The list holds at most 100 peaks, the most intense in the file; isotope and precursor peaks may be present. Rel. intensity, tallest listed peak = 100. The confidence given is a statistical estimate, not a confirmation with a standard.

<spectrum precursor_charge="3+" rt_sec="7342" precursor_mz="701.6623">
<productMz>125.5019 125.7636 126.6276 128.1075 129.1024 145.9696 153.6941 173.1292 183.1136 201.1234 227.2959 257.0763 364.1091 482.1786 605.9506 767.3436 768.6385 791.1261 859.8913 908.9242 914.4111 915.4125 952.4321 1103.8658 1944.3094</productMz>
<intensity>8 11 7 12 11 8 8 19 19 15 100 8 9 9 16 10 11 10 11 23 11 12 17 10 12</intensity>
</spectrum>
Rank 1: VTSPGEEFDKVFTAIC(mmts)EGK
Confidence: probable, 90%
Next best: n/a
Chemical formula: C92H143N21O31S2
Observed mass: 2101.965 Da
Residues the ladder does not order: V1-T2, G5-V11, T13-I15, C16-K19
Peak assignments: 129.1024 -> y1-H2O, 173.1292 -> a2, 183.1136 -> b2-H2O, 201.1234 -> b2, 482.1786 -> y4, 605.9506 -> y16(3+), 767.3436 -> y7, 859.8913 -> y15(2+), 914.4111 -> y8, 915.4125 -> y8 isotope

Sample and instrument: Taxon: Arabidopsis thaliana. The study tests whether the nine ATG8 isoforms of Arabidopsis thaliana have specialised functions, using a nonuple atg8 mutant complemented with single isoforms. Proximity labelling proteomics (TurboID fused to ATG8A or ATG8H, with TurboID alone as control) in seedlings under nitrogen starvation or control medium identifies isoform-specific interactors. Recorded for this sample: strain: Col-0; material: seedlings, 7-day-old; extract: streptavidin pull-down of biotinylated proteins, on-bead trypsin digest. Protease: trypsin. The fragmentation method was HCD, and the measurements were made on Orbitrap Exploris 480.